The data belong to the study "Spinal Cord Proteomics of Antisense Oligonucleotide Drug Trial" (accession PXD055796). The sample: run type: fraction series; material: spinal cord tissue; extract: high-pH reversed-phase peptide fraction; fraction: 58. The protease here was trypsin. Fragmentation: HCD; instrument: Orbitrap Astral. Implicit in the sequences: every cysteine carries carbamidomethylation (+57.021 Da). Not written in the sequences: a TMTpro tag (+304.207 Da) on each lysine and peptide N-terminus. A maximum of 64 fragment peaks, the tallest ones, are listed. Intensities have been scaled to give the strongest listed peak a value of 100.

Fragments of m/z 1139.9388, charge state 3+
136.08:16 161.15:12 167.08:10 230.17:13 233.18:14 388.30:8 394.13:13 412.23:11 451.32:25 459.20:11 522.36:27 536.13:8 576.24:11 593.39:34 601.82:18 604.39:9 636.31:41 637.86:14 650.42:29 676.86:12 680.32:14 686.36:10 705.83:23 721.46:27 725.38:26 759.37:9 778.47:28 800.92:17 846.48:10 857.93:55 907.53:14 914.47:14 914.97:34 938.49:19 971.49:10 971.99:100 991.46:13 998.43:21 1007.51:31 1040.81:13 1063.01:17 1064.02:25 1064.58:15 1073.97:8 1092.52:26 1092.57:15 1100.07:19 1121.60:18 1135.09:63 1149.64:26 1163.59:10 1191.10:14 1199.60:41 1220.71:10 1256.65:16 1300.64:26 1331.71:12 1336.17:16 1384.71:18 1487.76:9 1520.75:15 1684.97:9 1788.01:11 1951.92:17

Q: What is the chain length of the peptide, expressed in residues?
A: The peptide is 25 residues long.

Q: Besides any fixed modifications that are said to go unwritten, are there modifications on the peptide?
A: The answer is no.

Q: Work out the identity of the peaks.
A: 451.32 y1, 522.36 y2, 593.39 y3, 636.31 b3, 637.86 y11-NH3^2+, 650.42 y4, 686.36 b7^2+, 721.46 y5, 778.47 y6, 857.93 b10^2+, 907.53 y7, 914.47 b11^2+, 971.99 b12^2+, 1007.51 b13^2+, 1135.09 b16^2+, 1149.64 y9, 1191.10 b17-NH3^2+, 1199.60 b17^2+, 1384.71 b21^2+

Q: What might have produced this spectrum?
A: SEDSTKDDIDLDALAAEIEGAGAAK
Conf.: almost certain
Not ruled out: n/a

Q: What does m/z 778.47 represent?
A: The ion y6 accounts for m/z 778.47: the last 6 residues (GAGAAK), charge 1+.